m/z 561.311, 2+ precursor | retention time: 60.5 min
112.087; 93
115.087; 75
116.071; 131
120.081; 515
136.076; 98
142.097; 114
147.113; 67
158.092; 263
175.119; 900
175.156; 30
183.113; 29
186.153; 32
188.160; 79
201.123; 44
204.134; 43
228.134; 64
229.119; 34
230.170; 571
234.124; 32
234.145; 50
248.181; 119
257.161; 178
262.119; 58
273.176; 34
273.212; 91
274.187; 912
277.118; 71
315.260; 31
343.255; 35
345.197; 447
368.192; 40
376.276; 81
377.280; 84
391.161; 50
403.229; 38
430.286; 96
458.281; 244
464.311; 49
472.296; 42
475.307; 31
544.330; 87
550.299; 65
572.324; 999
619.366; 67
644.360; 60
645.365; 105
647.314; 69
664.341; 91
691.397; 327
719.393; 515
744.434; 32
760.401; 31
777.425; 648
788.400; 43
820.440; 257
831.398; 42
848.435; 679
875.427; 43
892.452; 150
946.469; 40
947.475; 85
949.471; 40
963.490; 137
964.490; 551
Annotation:
175.119,y1
274.187,y2
403.229,y3
550.299,y4
664.341,y5
777.425,y6
345.197,b1
458.281,b2
572.324,b3
719.393,b4
848.435,b5
158.092,y1-NH3
257.161,y2-NH3
647.314,y5-NH3
760.401,y6-NH3
430.286,a2
544.330,a3
691.397,a4
820.440,a5
201.123,internal-EV-CO
228.134,internal-LN
229.119,internal-EV
234.124,internal-NF-CO
262.119,internal-NF
277.118,internal-FE
391.161,internal-NFE
112.087,immonium R-NH3
120.081,immonium F
230.170,intact tag
Call: (tmt)-DLNFEVR, 0.99
Modified residues: a TMT 6/10/11-plex tag on the N-terminus | Elemental formula: C47[13C]4H81N12[15N]O15 | Theoretical neutral mass: 1120.6080 Da | Bond coverage: 6 of 6 | From protein: ATP-binding cassette sub-family D member 3 (ABCD3, P28288) | Protein positions: 458-464 | Protein's organism: Homo sapiens | Observed mass: 1120.607 Da | Order not fixed by the main ion series: none

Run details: The biological material was derived from Homo sapiens. The study asks how N-glycosylation and ER quality control factors limit plasma membrane trafficking of PMP22 and its Charcot-Marie-Tooth disease variants. Myc-tagged wild type, glycosylation-deficient N41Q and unstable L16P PMP22 were expressed in HEK293 cells and co-immunoprecipitated with anti-myc beads; interacting proteins were quantified by TMT 6-plex against mock (untagged) controls. HEK293 cells transfected with myc-PMP22 variants; anti-myc co-IP from CHAPS lysates, chloroform/methanol precipitation, trypsin digestion, TMT 6-plex labelling; MudPIT LC-MS/MS on Q Exactive HF or Exploris 480, DDA HCD. Sample conditions: strain: HEK293; material: cell lysate; treatment: anti-myc co-immunoprecipitation (PMP22 bait); extract: anti-myc immunoprecipitate; method: TMT 6-plex, MudPIT LC-MS/MS. The peptides come from proteins digested with trypsin. How were the ions fragmented? By HCD.